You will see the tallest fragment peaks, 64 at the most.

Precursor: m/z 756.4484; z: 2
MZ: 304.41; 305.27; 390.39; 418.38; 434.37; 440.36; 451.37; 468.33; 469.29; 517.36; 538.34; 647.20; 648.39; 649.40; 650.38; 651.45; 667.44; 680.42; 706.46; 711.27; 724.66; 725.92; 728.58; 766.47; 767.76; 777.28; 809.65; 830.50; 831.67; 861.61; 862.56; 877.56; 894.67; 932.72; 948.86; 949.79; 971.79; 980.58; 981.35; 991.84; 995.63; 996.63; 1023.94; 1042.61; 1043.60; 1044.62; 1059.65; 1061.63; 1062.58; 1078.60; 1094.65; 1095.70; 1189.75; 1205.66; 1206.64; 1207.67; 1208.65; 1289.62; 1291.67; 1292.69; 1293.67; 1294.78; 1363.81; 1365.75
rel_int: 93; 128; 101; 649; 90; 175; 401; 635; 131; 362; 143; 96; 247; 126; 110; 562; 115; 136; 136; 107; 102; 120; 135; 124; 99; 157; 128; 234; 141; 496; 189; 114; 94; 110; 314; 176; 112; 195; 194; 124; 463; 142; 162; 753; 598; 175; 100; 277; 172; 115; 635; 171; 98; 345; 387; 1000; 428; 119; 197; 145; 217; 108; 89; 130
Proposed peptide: [iTRAQ8plex]-LVTQDAEK[iTRAQ8plex] (99%)
Elemental formula: C52[13C]14H114N16[15N]2O21; Theoretical neutral mass: 1510.8816 Da; Precursor mass error: +0.4 ppm; Bonds covered: 7 of 7; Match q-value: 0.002; Stretches of unproven order: none
Identified fragments: a1 = 390.39; b1 = 418.38; y1-NH3 = 434.37; y1 = 451.37; b2 = 517.36; y3 = 651.45; b4-H2O = 728.58; y4 = 766.47; b5 = 861.61; b5 M+1 = 862.56; y5 = 894.67; b6 = 932.72; y6 = 995.63; y6 M+1 = 996.63; b7 = 1061.63; b7 M+1 = 1062.58; y7 = 1094.65; y7 M+1 = 1095.70

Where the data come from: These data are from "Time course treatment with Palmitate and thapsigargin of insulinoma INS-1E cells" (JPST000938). The sample is from Rattus rattus. Conditions of this sample: material: INS-1E insulinoma cells; strain: INS-1E. Proteolytic enzyme: trypsin. Instrument and fragmentation method: LTQ Orbitrap Velos, CID. Fragments were measured at unit resolution, so match them within 0.5 m/z.